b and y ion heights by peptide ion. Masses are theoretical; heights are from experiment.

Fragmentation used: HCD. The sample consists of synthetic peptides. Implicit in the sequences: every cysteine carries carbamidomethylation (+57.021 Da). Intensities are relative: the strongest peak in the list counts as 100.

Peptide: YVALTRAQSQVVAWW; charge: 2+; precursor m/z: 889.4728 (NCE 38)
205.097 ... 49% = y1
263.139 ... 100% = b2
334.176 ... 59% = b3
391.176 ... 35% = y2
447.260 ... 10% = b4
452.256 ... 5% = b8++
495.772 ... 6% = b9++
548.308 ... 6% = b5
559.801 ... 10% = b10++
609.336 ... 11% = b11++
704.409 ... 27% = b6
775.446 ... 16% = b7
787.428 ... 5% = b14++
903.505 ... 25% = b8
990.537 ... 21% = b9
1118.595 ... 87% = b10
1217.664 ... 65% = b11
1316.732 ... 47% = b12
1331.686 ... 6% = y11
1387.769 ... 63% = b13

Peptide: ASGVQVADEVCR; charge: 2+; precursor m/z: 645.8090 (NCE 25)
159.076 ... 4% = b2
175.119 ... 5% = y1
216.098 ... 12% = b3
315.166 ... 31% = b4
335.150 ... 11% = y2
375.166 ... 1% = y6++
434.218 ... 8% = y3
443.225 ... 21% = b5
488.729 ... 14% = y8++
538.264 ... 4% = y9++
542.293 ... 24% = b6
563.261 ... 12% = y4
566.774 ... 4% = y10++
610.290 ... 5% = y11++
613.330 ... 6% = b7
678.288 ... 33% = y5
728.357 ... 2% = b8
749.325 ... 100% = y6
848.393 ... 63% = y7
857.400 ... 2% = b9
956.468 ... 2% = b10
976.452 ... 68% = y8
1075.520 ... 2% = y9
1116.499 ... 1% = b11
1132.542 ... 5% = y10
1219.574 ... 1% = y11

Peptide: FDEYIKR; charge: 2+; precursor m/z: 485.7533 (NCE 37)
175.119 ... 100% = y1
263.103 ... 72% = b2
290.184 ... 14% = y4++
303.214 ... 48% = y2
354.706 ... 7% = y5++
392.145 ... 20% = b3
412.219 ... 16% = y6++
416.298 ... 64% = y3
555.209 ... 1% = b4
579.361 ... 91% = y4
708.404 ... 97% = y5
823.431 ... 99% = y6

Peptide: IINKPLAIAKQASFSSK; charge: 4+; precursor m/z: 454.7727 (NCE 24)
147.113 ... 2% = y1
227.175 ... 10% = b2
234.145 ... 1% = y2
321.177 ... 3% = y3
340.229 ... 1% = b6++
341.218 ... 1% = b3
356.201 ... 1% = y10+++
375.747 ... 1% = b7++
377.690 ... 1% = y7++
441.738 ... 3% = y8++
449.926 ... 2% = y13+++
450.282 ... 2% = b13+++
468.245 ... 3% = y4
477.256 ... 9% = y9++
492.624 ... 3% = y14+++
530.638 ... 100% = y15+++
533.798 ... 9% = y10++
555.277 ... 3% = y5
566.366 ... 1% = b5
568.333 ... 77% = y16+++
569.317 ... 16% = y11++
625.859 ... 2% = y12++
626.314 ... 5% = y6
674.385 ... 37% = y13++
738.433 ... 5% = y14++
750.487 ... 4% = b7
754.373 ... 5% = y7
795.454 ... 2% = y15++
863.571 ... 1% = b8
882.468 ... 1% = y8
934.608 ... 1% = b9
953.505 ... 1% = y9
1348.831 ... 1% = b13

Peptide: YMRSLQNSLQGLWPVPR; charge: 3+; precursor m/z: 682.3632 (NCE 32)
175.119 ... 15% = y1
186.124 ... 1% = y3++
234.650 ... 7% = y4++
272.172 ... 32% = y2
295.111 ... 2% = b2
326.168 ... 2% = b5++
327.690 ... 4% = y5++
371.240 ... 4% = y3
390.197 ... 5% = b6++
447.219 ... 3% = b7++
451.212 ... 6% = b3
468.293 ... 100% = y4
490.735 ... 11% = b8++
547.277 ... 2% = b9++
611.306 ... 1% = b10++
639.817 ... 11% = b11++
654.372 ... 60% = y5
767.456 ... 10% = y6
779.387 ... 17% = b6
789.398 ... 7% = b13++
824.478 ... 57% = y7
837.925 ... 2% = b14++
893.430 ... 13% = b7
952.536 ... 41% = y8
980.462 ... 16% = b8
1093.546 ... 14% = b9
1152.652 ... 2% = y10
1221.604 ... 4% = b10
1278.626 ... 7% = b11
1391.710 ... 9% = b12

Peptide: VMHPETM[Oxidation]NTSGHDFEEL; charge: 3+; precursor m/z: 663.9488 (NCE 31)
132.102 ... 100% = y1
231.116 ... 4% = b2
261.145 ... 6% = y2
348.163 ... 7% = b6++
368.175 ... 60% = b3
669.782 ... 8% = b12++
727.295 ... 38% = b13++
800.830 ... 22% = b14++
842.354 ... 13% = b7
846.363 ... 4% = y7
865.351 ... 49% = b15++
929.872 ... 30% = b16++
933.395 ... 9% = y8
956.396 ... 9% = b8
1034.443 ... 5% = y9
1201.498 ... 5% = b11

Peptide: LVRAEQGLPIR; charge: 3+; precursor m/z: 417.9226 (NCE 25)
175.119 ... 7% = y1
193.132 ... 17% = y3++
213.160 ... 2% = b2
249.674 ... 1% = y4++
285.174 ... 1% = b5++
288.203 ... 3% = y2
349.203 ... 3% = b6++
369.261 ... 1% = b3
377.714 ... 6% = b7++
385.256 ... 100% = y3
434.256 ... 1% = b8++
440.298 ... 1% = b4
498.340 ... 4% = y4
520.304 ... 15% = y9++
555.361 ... 21% = y5
569.341 ... 9% = b5
569.838 ... 12% = y10++
683.420 ... 1% = y6
697.399 ... 3% = b6
754.421 ... 54% = b7
867.505 ... 5% = b8

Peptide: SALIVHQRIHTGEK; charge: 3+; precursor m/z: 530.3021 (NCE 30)
147.113 ... 11% = y1
159.076 ... 31% = b2
272.160 ... 33% = b3
333.177 ... 4% = y3
385.245 ... 8% = b4
434.225 ... 7% = y4
484.767 ... 10% = y8++
553.297 ... 53% = y9++
571.283 ... 3% = y5
602.831 ... 98% = y10++
659.373 ... 100% = y11++
715.915 ... 98% = y12++
721.897 ... 10% = b13++
751.434 ... 8% = y13++
968.527 ... 4% = y8

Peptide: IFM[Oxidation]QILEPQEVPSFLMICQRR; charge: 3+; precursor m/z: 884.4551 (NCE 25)
175.119 ... 1% = y1
261.160 ... 4% = b2
408.195 ... 9% = b3
536.254 ... 18% = b4
649.338 ... 20% = b5
654.339 ... 3% = y10++
703.873 ... 4% = y11++
762.422 ... 6% = b6
768.395 ... 2% = y12++
832.424 ... 2% = y13++
880.950 ... 100% = y14++
891.464 ... 9% = b7
945.472 ... 37% = y15++
1002.014 ... 82% = y16++
1058.556 ... 16% = y17++
1122.585 ... 16% = y18++
1123.586 ... 12% = y8
1196.103 ... 6% = y19++

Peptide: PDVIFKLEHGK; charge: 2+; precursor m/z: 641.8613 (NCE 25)
147.113 ... 71% = y1
204.134 ... 47% = y2
213.087 ... 69% = b2
312.155 ... 100% = b3
341.193 ... 35% = y3
425.239 ... 36% = b4
470.236 ... 19% = y4
535.821 ... 26% = y9++
572.308 ... 17% = b5
583.320 ... 31% = y5
700.403 ... 9% = b6
711.415 ... 32% = y6
813.487 ... 9% = b7
858.483 ... 50% = y7
942.529 ... 8% = b8
971.567 ... 16% = y8

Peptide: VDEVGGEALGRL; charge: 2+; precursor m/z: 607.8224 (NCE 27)
132.102 ... 1% = y1
215.103 ... 43% = b2
288.203 ... 2% = y2
329.698 ... 1% = y6++
344.145 ... 86% = b3
345.224 ... 22% = y3
358.208 ... 1% = y7++
386.719 ... 1% = y8++
436.253 ... 3% = y9++
443.214 ... 15% = b4
458.309 ... 12% = y4
500.235 ... 3% = b5
500.775 ... 3% = y10++
529.346 ... 19% = y5
542.275 ... 3% = b11++
557.257 ... 1% = b6
558.288 ... 1% = y11++
658.388 ... 6% = y6
686.299 ... 2% = b7
715.410 ... 19% = y7
757.336 ... 2% = b8
772.431 ... 100% = y8
870.420 ... 1% = b9
871.500 ... 24% = y9
927.442 ... 1% = b10
1000.542 ... 9% = y10
1083.543 ... 1% = b11
1115.569 ... 7% = y11

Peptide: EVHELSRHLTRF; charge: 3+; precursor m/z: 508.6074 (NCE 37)
166.086 ... 29% = y1
337.193 ... 7% = y5++
348.172 ... 20% = b6++
366.177 ... 7% = b3
415.243 ... 3% = y6++
423.235 ... 8% = y3
458.759 ... 12% = y7++
515.301 ... 37% = y8++
536.319 ... 11% = y4
579.823 ... 100% = y9++
648.352 ... 58% = y10++
673.378 ... 19% = y5
697.886 ... 3% = y11++

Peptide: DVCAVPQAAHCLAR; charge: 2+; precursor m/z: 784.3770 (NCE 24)
175.119 ... 1% = y1
215.103 ... 1% = b2
375.133 ... 8% = b3
446.170 ... 41% = b4
512.261 ... 19% = y9++
519.271 ... 2% = y4
545.239 ... 21% = b5
561.795 ... 5% = y10++
597.314 ... 3% = y11++
656.330 ... 3% = y5
677.329 ... 11% = y12++
726.864 ... 3% = y13++
727.367 ... 4% = y6
798.404 ... 2% = y7
912.424 ... 1% = b9
926.463 ... 1% = y8
1023.515 ... 100% = y9
1049.483 ... 1% = b10
1122.584 ... 6% = y10
1193.621 ... 3% = y11